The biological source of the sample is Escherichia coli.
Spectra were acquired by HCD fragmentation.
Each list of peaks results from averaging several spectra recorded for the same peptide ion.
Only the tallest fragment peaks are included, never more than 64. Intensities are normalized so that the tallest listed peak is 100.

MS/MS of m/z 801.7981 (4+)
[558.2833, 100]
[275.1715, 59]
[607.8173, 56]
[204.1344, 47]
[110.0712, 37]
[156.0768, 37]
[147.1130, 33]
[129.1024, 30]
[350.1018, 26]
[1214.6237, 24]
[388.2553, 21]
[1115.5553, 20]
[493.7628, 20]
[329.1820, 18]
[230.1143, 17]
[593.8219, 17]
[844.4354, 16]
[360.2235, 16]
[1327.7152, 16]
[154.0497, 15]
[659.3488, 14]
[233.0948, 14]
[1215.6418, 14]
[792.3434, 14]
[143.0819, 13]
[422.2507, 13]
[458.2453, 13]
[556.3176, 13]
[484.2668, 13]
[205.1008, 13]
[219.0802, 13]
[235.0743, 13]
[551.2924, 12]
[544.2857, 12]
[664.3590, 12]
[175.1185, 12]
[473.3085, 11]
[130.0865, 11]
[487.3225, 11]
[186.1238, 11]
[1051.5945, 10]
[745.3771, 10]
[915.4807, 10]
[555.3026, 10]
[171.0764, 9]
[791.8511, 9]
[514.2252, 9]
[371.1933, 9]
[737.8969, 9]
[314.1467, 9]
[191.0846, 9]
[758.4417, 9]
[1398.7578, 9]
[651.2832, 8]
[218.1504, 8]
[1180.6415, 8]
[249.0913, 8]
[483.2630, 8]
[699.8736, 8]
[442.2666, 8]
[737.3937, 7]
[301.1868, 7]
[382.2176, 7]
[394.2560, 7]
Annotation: 156.08 -> y1 +H; 314.15 -> y3 +SA; 514.23 -> y5 +AE; 651.28 -> y6 +H; 235.07 -> b2 +SM(+15.99); 350.10 -> b3 +D; 171.08 -> b2-CH4SO; 110.07 -> imm. H
Assignment: SM(+15.99)DMTQPEGEHSAHEGMEGM(+15.99)DM(+15.99)SHAESAH
Confidence: long shot, 15%
Lower-ranked matches: SM(+15.99)DMTQPEGEHSAHEGM(+15.99)EGMDM(+15.99)SHAESAH, long shot, 10%; SM(+15.99)DMTQPEGEHSAHEGM(+15.99)EGM(+15.99)DMSHAESAH, long shot, 10%; SM(+15.99)DM(+15.99)TQPEGEHSAHEGMEGMDM(+15.99)SHAESAH, long shot, 5%
The site of the modification is ambiguous.